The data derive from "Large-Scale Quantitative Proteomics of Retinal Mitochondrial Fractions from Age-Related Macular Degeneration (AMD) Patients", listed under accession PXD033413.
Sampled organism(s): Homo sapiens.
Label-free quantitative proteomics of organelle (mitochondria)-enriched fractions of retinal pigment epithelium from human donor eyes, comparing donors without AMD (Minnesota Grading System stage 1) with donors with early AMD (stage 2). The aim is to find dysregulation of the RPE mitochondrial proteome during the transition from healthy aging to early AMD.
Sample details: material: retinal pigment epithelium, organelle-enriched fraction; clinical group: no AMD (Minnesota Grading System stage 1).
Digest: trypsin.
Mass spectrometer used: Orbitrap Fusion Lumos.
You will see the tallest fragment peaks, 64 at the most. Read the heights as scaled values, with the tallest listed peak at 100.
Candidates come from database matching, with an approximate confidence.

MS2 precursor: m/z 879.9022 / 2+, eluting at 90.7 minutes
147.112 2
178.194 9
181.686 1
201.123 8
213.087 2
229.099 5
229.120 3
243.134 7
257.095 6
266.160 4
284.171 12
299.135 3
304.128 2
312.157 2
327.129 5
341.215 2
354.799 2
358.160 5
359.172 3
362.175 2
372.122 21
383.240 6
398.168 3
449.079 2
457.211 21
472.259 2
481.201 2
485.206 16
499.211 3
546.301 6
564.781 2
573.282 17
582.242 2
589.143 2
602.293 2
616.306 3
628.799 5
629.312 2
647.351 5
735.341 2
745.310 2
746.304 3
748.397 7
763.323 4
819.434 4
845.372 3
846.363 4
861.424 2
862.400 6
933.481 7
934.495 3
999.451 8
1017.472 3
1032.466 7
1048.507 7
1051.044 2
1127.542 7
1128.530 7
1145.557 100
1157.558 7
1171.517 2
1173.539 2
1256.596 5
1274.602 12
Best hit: C(pyrocam)IDLEPDNATTYVHK
Match probability: 75%
Peaks accounted for:
mz,ion
147.112,y1
284.171,y2
383.240,y3
546.301,y4
647.351,y5
748.397,y6
819.434,y7
933.481,y8
1048.507,y9
1145.557,y10
573.282,y10 2+
1274.602,y11
257.095,b2
372.122,b3
485.206,b4
266.160,y2-H2O
1127.542,y10-H2O
1128.530,y10-NH3
1256.596,y11-H2O
628.799,y11-H2O 2+
229.099,a2
457.211,a4
201.123,internal-ID-CO
213.087,internal-PD
229.120,internal-ID
243.134,internal-LE
327.129,internal-PDN
358.160,internal-DLE
398.168,internal-PDNA
499.211,internal-PDNAT